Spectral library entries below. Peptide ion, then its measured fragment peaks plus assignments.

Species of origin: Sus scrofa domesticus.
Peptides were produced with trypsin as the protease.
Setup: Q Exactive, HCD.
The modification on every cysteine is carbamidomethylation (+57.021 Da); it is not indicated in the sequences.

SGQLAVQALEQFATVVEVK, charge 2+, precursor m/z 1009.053
• 145.059 312 b2
• 145.085 348
• 147.101 9999
• 147.112 983 y1
• 149.080 4128
• 169.131 302
• 175.117 390
• 185.114 1568
• 186.086 331
• 187.095 947
• 197.127 324
• 203.126 2758
• 205.105 1312
• 221.136 1476
• 223.116 379
• 244.164 868
• 246.180 1003 y2
• 273.117 3945 b3
• 279.141 288
• 299.134 1032
• 299.170 1086 internal-GQL
• 344.156 405
• 357.212 918 y3-H2O
• 358.208 389
• 375.220 403 y3
• 386.201 1320 b4
• 401.176 306
• 412.217 1169
• 422.201 430
• 439.225 514 b5-H2O
• 440.213 415 b5-NH3
• 442.227 327 internal-QALE
• 457.237 2107 b5
• 459.252 1064
• 474.290 1090 y4
• 514.267 302
• 539.286 305 b6-NH3
• 573.354 459 y5
• 589.293 417
• 658.316 306
• 661.326 366
• 674.406 532 y6
• 745.440 525 y7
• 755.391 320 b8
• 843.447 337
• 863.451 892
• 887.467 365
• 966.502 339
• 967.518 3798
• 970.492 419
• 993.496 5384
• 1020.561 422 y9
• 1059.524 1315
• 1149.604 502 y10
• 1158.593 1208
• 1257.659 955
• 1262.702 510 y11
• 1333.724 879 y12
• 1356.586 320
• 1385.715 384
• 1444.756 357 b14
• 1462.790 351
• 1560.859 419 y14
• 1892.622 309
Match confidence: firm